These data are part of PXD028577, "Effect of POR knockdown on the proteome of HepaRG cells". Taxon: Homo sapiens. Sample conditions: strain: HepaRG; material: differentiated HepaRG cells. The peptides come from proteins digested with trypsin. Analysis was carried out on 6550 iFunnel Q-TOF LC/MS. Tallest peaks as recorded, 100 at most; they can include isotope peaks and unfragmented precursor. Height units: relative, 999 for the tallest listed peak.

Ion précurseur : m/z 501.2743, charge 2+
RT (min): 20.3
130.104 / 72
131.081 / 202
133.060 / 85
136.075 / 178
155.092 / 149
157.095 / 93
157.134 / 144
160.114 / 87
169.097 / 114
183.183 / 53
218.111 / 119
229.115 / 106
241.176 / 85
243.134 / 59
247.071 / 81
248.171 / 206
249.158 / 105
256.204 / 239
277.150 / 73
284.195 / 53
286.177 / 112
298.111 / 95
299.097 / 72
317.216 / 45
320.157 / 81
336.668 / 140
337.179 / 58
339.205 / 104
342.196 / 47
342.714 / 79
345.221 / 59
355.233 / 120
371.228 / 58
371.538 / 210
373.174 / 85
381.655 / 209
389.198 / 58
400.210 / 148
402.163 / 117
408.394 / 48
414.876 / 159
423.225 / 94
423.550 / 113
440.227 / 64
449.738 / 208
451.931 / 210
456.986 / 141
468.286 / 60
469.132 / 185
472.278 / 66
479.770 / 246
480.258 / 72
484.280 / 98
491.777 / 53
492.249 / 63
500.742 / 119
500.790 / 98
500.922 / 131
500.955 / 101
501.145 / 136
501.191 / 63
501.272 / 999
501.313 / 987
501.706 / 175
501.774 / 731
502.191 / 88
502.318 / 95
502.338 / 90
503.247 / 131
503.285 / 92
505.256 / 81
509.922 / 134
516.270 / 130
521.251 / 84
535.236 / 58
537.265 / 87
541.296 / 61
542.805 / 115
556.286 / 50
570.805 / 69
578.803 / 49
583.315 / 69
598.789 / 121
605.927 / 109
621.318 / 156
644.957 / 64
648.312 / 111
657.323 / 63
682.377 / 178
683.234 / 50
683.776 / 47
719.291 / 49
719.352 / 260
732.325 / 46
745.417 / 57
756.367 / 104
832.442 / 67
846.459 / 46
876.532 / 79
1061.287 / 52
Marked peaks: 136.075 immonium Y, 157.095 b(1), 317.216 y(3), 320.157 b(2), 423.225 y(7)^2+, 501.272 prec^2+, 501.774 prec^2+ 13C, 556.286 b(4), 583.315 y(5), 682.377 y(6), 756.367 b(6)
Sequences that fit: {"[Carbamyl]-LYVHEAVK": 0.40, "none of these": 0.60}
Observed mass: 1000.534 Da